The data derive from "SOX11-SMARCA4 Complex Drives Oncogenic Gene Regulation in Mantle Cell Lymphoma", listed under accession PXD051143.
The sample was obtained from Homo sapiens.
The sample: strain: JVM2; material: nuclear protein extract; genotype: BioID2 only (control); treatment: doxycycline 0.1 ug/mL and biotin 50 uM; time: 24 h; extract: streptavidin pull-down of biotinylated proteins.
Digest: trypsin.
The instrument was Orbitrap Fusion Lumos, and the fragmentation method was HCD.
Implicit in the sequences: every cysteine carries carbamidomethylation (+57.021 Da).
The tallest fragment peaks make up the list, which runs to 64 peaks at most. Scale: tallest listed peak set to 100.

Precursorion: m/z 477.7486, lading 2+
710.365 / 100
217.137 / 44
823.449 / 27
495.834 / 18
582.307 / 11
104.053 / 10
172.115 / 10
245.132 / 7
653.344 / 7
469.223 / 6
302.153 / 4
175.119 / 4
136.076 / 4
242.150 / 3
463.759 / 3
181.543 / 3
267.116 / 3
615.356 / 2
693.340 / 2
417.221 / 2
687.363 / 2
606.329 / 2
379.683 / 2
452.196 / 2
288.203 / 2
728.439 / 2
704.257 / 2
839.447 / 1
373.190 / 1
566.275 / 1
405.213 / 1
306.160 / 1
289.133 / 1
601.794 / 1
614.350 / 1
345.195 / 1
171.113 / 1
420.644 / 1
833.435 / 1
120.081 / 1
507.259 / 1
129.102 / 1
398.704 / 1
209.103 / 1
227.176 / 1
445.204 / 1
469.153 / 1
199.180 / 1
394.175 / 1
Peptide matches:
1. MLGALYMR (prob. 99%)
Elemental formula: C42H71N11O10S2; Theoretical neutral mass: 953.4827 Da; Intensity explained: 77%; Backbone bonds with an ion: 7 of 7; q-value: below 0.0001; Protein: Pre-mRNA-splicing factor 38A (PRPF38A, Q8NAV1); Location: 101-108; Organism: Homo sapiens; Neutral mass: 953.483 Da; Order taken from the database: none
Peak labels: 175.119 y1, 306.160 y2, 469.223 y3, 582.307 y4, 653.344 y5, 710.365 y6, 823.449 y7, 245.132 b2, 302.153 b3, 373.190 b4, 289.133 y2-NH3, 452.196 y3-NH3, 693.340 y6-NH3, 217.137 a2, 345.195 a4, 171.113 internal LG, 242.150 internal LGA, 405.213 internal GALY, 104.053 imm(M), 136.076 imm(Y)